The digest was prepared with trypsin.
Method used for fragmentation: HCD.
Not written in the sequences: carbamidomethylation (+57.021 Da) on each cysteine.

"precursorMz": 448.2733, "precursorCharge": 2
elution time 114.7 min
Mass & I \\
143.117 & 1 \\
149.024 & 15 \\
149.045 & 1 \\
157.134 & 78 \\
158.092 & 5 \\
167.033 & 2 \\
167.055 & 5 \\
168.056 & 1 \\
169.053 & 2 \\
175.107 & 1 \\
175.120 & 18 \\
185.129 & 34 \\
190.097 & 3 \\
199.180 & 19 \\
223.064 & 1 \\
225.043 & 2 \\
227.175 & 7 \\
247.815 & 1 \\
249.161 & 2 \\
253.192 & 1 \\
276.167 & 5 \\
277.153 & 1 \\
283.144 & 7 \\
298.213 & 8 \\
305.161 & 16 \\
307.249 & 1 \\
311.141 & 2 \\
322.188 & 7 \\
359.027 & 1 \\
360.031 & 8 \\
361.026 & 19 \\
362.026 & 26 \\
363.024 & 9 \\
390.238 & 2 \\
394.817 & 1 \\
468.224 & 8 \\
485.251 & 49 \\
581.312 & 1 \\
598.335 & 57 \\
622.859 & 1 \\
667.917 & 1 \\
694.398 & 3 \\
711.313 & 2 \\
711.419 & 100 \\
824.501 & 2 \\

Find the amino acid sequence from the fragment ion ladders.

The precursor's neutral mass is 894.532 Da, given m/z 448.2733 and charge 2+.

y ions: C-terminus first, starting mass water plus a proton (19.018):
y1 175.120: +156.102 = R
y2 322.188: +147.068 = F
y3 485.251: +163.063 = Y
y4 598.335: +113.084 = L/I
y5 711.419: +113.084 = L/I
y6 824.501: +113.082 = L/I
From the last y ion up to MH+: 71.04 = A

The b ions, taken from the N-terminus, build up from a proton (1.007):
b2 185.129: +184.122 = a mass that would fit A + L/I
b3 298.213: +113.084 = L/I

The match is the peptide AILLYFR. Its calculated mass is 894.533 Da. These steps cannot tell L from I.

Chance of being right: 99%
Identified fragments:
- 175.120: y1
- 322.188: y2
- 485.251: y3
- 598.335: y4
- 711.419: y5
- 824.501: y6
- 185.129: b2
- 298.213: b3
- 158.092: y1-17
- 305.161: y2-17
- 468.224: y3-17
- 581.312: y4-17
- 694.398: y5-17
- 157.134: a2
- 199.180: int. IL-28
- 227.175: int. IL
- 249.161: int. LY-28
- 277.153: int. LY
- 283.144: int. YF-28
- 311.141: int. YF
- 390.238: int. LLY